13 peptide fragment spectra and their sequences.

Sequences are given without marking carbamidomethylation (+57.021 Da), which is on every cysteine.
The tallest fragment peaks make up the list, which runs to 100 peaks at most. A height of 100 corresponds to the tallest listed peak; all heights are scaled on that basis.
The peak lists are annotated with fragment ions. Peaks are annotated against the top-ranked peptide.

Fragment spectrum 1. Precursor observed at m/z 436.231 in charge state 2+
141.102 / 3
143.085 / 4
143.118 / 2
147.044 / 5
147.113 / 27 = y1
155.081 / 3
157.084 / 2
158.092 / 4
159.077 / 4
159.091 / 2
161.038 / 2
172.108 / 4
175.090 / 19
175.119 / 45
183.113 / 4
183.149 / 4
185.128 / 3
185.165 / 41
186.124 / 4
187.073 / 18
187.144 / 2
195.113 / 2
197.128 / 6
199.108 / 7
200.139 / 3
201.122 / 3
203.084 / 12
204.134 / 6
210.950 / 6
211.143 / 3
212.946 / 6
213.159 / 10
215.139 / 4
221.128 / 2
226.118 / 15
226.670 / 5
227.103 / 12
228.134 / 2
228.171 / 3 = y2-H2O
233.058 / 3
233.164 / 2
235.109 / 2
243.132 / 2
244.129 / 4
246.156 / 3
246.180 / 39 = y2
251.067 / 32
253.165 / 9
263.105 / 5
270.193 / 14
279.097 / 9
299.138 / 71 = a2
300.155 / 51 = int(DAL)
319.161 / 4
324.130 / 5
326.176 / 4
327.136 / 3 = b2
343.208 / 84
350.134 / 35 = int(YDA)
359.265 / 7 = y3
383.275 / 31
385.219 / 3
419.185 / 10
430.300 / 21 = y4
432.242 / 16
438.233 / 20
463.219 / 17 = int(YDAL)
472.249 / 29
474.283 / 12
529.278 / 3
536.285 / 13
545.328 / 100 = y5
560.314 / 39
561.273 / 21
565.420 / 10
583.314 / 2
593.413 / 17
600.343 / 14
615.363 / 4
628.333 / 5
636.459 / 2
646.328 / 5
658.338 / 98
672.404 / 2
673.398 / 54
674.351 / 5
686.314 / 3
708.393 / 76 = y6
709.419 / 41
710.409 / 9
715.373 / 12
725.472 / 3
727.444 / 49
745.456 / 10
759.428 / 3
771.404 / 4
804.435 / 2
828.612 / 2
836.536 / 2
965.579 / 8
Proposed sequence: YYDALVK
How sure: 99%
Modified residues: none; Elemental formula: C42H62N8O12; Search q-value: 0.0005; Order not fixed by the main ion series: none

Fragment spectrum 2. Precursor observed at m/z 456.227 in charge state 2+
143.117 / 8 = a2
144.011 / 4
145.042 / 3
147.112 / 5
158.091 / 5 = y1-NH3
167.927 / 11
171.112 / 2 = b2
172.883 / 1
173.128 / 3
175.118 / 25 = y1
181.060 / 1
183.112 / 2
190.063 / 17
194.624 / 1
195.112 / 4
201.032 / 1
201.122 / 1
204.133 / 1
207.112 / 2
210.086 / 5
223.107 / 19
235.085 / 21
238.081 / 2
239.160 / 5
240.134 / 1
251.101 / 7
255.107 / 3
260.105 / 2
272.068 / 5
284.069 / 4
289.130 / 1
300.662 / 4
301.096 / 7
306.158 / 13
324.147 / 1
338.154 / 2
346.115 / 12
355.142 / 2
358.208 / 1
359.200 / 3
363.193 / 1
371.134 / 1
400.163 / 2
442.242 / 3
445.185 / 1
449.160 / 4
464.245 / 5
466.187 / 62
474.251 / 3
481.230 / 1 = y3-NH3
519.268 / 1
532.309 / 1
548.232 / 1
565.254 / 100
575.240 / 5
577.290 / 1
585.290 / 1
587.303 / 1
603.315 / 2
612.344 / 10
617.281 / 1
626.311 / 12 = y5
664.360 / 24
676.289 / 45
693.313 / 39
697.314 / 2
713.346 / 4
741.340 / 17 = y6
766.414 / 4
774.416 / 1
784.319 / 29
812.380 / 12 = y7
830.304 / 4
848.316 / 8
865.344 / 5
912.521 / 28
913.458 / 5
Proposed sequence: VADGAWHR
How sure: 90%
Modified residues: none; Elemental formula: C40H58N14O11; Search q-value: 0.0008; Order not fixed by the main ion series: G4-H7

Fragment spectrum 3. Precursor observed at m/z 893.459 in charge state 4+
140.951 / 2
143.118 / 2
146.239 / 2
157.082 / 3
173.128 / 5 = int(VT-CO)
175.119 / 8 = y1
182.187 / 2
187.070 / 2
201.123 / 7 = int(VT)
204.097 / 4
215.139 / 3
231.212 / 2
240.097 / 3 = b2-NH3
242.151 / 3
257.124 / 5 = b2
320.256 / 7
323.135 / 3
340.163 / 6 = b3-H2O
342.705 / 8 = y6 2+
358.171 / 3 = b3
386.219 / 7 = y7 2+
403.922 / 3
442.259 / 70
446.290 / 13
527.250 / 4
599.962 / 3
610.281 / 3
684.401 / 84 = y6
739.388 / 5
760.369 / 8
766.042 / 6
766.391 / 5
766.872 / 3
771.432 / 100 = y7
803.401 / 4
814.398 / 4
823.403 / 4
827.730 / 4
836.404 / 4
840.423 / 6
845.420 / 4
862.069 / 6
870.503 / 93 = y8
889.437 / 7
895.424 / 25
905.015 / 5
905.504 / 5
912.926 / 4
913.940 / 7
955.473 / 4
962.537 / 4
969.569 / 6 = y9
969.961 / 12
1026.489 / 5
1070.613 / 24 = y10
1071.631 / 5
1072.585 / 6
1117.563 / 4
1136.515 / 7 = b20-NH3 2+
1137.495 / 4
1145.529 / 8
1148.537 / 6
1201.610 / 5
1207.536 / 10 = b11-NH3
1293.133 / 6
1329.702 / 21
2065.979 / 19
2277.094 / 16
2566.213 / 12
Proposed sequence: QQTPDKPSPNMFYIDPEKGDIVTVVSPALLDR
How sure: 90%
Modified residues: none; Elemental formula: C159H252N40O51S; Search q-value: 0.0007; Order not fixed by the main ion series: P4-V22, P27-D31

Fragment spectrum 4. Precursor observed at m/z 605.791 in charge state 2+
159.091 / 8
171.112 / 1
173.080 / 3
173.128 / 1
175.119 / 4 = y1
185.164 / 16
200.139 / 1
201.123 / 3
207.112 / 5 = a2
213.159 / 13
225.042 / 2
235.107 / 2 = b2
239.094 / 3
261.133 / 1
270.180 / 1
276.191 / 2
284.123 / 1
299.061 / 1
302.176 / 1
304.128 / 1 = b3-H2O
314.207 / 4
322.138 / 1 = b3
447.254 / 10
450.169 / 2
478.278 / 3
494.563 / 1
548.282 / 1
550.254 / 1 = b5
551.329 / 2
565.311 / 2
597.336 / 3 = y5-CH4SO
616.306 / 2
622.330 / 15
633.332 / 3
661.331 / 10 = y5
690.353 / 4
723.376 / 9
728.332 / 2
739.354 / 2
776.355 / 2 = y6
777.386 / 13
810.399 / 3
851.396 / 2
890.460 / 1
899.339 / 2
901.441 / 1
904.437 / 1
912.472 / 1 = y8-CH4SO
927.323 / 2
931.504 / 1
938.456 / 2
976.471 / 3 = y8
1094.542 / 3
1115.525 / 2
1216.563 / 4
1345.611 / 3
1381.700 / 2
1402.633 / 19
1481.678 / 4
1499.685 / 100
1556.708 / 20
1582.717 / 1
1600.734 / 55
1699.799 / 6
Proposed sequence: SFSLDPLM(ox)ER
How sure: 90%
Modified residues: oxidation on M8; Elemental formula: C52H83N13O18S; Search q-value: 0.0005; Order not fixed by the main ion series: S1-F2, P6-E9

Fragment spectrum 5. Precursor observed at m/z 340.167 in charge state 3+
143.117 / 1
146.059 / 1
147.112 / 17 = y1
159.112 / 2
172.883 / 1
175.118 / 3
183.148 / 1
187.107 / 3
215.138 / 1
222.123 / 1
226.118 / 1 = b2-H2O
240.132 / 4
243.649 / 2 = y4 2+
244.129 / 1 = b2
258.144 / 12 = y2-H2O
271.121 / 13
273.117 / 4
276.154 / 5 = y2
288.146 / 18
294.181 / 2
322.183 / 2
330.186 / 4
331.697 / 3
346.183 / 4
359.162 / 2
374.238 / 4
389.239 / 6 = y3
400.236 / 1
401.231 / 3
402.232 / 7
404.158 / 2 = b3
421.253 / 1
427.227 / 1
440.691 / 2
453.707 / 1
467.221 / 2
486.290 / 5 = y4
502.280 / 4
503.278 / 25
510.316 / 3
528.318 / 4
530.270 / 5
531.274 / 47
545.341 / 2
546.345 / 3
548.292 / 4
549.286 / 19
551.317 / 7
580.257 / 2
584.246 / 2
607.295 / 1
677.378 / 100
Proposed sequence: DKCEPLEK
How sure: 90%
Modified residues: only the fixed ones; Elemental formula: C42H71N11O16S; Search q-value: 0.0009; Order not fixed by the main ion series: D1-K2

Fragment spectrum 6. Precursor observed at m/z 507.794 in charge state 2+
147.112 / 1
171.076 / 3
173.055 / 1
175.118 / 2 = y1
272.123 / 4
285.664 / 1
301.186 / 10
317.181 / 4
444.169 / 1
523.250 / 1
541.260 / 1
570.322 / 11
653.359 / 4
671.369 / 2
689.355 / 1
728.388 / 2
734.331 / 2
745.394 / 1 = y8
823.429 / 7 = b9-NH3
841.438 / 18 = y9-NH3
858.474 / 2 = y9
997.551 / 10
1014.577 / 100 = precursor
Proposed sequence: RLGGQAVGTR
How sure: 90%
Modified residues: none; Elemental formula: C41H75N17O13; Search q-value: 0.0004; Order not fixed by the main ion series: G3-T9

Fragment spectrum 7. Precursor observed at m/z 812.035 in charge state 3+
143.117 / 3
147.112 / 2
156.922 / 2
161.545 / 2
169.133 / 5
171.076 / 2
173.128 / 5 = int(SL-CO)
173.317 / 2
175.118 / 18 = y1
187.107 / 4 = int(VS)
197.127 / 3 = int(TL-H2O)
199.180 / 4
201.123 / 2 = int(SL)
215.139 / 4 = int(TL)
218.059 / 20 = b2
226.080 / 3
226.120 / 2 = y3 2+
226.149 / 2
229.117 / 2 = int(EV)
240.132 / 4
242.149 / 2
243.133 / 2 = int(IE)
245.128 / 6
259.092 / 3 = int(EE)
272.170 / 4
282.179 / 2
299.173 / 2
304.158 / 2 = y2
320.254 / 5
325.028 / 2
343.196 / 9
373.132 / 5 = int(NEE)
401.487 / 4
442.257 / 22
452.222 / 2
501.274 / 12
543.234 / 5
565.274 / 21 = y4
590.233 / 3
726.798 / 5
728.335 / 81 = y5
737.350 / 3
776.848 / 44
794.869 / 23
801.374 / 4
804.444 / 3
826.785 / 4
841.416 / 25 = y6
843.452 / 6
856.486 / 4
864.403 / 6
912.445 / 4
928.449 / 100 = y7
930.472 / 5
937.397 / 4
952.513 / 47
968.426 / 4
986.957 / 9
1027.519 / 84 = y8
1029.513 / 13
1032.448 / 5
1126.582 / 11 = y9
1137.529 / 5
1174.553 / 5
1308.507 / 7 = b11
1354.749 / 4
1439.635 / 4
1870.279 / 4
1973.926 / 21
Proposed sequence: GCIEM(ox)DTLNEEVVSLYNFER
How sure: 99%
Modified residues: oxidation on M5; Elemental formula: C103H160N26O38S2; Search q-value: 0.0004; Order not fixed by the main ion series: G1-C2, I3-E11

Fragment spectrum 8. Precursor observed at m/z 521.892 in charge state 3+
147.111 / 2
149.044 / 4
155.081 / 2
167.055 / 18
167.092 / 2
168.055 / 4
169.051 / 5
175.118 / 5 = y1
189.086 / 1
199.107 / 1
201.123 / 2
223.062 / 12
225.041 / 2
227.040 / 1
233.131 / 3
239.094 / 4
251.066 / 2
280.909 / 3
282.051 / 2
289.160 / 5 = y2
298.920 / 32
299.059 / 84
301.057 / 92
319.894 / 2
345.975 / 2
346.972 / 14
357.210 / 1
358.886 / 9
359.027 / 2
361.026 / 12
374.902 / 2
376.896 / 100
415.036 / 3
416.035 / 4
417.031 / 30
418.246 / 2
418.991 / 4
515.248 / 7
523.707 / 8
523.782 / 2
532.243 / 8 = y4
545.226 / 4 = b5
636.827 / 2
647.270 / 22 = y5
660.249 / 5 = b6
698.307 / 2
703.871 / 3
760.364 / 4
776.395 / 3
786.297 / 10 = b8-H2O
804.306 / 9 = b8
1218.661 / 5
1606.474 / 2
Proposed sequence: RSDGEDGSLDQDNR
How sure: 90%
Modified residues: none; Elemental formula: C58H94N22O29; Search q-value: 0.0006; Order not fixed by the main ion series: R1-E5, G7-S8, Q11-D12

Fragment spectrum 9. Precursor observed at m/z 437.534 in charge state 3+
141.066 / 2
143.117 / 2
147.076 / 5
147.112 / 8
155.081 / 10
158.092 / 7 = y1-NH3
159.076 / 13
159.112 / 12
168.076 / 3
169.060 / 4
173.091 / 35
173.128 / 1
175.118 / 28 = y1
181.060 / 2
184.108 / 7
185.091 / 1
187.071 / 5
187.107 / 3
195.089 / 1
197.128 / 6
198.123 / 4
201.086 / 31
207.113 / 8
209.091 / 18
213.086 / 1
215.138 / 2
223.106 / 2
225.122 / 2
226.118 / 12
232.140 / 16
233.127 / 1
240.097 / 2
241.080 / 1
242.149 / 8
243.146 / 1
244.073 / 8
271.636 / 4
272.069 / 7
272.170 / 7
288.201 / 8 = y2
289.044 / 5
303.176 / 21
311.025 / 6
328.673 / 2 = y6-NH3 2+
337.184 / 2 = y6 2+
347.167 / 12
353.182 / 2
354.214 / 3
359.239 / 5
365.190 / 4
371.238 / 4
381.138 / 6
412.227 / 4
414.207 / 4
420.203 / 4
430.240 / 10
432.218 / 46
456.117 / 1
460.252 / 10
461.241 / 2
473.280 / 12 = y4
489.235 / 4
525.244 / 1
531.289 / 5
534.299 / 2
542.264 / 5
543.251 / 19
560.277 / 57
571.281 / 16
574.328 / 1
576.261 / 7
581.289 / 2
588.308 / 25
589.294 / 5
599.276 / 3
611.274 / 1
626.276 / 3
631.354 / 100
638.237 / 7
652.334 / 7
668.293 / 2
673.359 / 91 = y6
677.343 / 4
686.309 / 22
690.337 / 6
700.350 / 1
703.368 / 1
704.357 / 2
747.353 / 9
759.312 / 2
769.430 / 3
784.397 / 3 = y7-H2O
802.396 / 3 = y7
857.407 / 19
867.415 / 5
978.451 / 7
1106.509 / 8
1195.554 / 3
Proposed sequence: SEEYEAEGQLR
How sure: 95%
Modified residues: none; Elemental formula: C54H83N15O23; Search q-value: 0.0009; Order not fixed by the main ion series: S1-Y4, A6-E7, G8-Q9

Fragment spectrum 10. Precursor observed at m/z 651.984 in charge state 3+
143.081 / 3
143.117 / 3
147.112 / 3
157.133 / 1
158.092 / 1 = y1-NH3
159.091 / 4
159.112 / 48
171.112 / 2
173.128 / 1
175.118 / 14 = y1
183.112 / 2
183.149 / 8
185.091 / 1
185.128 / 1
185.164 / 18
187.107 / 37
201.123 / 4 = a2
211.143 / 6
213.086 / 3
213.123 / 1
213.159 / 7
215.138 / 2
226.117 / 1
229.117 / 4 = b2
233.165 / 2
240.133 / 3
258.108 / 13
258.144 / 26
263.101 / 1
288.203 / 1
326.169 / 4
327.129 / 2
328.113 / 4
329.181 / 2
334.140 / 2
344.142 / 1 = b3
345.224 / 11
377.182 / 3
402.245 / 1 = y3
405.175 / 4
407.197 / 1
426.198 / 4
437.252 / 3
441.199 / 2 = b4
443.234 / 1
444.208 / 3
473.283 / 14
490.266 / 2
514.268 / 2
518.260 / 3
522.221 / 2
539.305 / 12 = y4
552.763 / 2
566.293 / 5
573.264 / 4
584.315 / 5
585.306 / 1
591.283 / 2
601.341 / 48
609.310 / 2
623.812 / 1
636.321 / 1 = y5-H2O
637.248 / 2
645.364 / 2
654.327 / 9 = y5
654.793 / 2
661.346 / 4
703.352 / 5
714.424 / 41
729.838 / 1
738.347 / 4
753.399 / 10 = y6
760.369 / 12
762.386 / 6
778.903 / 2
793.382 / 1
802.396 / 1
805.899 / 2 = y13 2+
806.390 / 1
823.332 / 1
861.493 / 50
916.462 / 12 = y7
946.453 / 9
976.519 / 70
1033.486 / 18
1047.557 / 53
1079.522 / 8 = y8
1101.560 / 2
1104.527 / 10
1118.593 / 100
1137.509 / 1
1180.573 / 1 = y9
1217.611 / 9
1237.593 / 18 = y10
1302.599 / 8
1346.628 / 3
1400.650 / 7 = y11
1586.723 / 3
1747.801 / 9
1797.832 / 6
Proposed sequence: IDDPIYGTYYVDHINR
How sure: 90%
Modified residues: none; Elemental formula: C89H128N22O28; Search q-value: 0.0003; Order not fixed by the main ion series: I1-D2, I14-N15

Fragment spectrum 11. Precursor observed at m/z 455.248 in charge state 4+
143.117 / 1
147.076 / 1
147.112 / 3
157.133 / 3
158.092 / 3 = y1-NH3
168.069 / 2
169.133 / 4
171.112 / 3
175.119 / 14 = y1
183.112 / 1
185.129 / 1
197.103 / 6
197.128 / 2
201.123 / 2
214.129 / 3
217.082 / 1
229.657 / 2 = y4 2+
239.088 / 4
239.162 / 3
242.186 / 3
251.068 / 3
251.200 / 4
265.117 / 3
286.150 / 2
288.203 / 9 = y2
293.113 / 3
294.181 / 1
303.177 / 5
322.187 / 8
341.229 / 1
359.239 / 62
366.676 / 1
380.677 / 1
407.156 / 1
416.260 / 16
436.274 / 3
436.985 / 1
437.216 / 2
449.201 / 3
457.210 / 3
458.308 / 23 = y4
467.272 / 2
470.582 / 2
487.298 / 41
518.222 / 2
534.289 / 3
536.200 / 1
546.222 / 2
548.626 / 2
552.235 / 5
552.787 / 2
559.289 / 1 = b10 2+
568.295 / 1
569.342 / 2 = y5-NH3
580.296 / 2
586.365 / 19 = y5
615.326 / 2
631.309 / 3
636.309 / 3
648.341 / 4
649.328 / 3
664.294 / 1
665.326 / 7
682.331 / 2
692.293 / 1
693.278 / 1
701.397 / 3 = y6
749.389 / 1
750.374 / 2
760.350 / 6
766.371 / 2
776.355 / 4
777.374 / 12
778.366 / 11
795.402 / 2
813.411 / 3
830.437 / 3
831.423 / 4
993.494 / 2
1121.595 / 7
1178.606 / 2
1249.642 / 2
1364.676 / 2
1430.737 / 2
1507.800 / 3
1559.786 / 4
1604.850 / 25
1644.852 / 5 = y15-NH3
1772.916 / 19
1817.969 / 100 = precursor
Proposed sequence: RLGGQTPYLMDQLGLR
How sure: 90%
Modified residues: none; Elemental formula: C79H132N24O23S; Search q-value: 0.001; Order not fixed by the main ion series: R1-M10, L13-G14

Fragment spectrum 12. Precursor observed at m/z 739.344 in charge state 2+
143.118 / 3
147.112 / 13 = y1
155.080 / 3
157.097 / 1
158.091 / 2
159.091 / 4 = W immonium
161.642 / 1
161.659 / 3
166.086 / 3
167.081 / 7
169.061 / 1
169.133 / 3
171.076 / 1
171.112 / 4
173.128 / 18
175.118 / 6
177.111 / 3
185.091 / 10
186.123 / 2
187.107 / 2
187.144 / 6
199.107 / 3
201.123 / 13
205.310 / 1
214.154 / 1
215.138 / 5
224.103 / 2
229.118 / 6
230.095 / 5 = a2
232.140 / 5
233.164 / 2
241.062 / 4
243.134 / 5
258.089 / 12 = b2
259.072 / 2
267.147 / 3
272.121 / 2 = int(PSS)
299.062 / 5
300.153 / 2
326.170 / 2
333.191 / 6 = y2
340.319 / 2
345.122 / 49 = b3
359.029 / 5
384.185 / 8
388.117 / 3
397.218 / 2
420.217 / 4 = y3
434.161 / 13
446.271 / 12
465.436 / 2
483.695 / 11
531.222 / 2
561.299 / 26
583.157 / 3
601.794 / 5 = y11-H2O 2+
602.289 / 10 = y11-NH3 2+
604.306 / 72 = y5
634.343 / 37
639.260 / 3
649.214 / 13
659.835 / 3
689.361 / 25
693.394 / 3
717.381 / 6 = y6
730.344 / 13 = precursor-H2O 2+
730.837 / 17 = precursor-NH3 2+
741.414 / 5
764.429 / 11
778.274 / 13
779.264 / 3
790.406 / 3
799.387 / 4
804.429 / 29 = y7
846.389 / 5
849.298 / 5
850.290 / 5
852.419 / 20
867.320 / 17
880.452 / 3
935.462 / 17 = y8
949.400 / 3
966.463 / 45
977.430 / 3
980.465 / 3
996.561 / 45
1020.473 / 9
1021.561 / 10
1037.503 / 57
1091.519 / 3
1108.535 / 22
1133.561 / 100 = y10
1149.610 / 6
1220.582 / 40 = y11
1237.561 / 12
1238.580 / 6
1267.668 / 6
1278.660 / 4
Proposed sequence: CPSPTMSLPSSWK
How sure: 99%
Modified residues: only the fixed ones; Elemental formula: C64H100N16O20S2; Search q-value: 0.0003; Order not fixed by the main ion series: C1-P2, P4-T5, P9-S10

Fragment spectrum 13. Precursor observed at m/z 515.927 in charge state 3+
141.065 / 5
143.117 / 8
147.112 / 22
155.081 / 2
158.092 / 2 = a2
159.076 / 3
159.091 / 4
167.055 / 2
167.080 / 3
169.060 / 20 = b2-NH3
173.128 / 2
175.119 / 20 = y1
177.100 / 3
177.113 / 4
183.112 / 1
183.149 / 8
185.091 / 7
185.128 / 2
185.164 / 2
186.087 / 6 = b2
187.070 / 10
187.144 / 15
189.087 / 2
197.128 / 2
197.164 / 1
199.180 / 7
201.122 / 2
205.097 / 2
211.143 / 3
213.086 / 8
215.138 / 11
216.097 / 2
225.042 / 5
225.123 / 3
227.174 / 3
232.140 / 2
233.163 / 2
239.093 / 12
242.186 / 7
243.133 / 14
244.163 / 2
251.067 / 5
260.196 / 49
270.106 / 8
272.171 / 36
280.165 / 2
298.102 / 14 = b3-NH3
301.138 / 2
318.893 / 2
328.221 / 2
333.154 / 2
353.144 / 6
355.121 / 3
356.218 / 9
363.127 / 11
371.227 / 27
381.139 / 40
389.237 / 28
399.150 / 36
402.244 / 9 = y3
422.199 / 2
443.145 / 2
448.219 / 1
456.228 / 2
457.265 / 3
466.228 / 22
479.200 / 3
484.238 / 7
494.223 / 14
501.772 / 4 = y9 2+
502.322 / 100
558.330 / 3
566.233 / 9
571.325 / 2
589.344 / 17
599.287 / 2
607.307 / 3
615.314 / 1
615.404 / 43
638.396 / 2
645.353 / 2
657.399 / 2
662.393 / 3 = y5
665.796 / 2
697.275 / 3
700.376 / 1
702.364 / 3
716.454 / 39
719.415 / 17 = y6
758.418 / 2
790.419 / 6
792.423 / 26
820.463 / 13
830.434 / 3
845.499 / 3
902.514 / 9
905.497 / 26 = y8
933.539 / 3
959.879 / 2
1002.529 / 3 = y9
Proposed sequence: GQEQTPGEGFIQVR
How sure: 90%
Modified residues: none; Elemental formula: C66H104N20O23; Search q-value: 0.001; Order not fixed by the main ion series: G1-Q2, E3-T5, G7-E8, F10-I11, Q12-V13

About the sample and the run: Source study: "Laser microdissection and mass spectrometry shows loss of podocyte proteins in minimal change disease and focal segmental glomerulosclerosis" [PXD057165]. The sample was prepared from Homo sapiens. Proteins were digested with trypsin. Instrument: Q Exactive.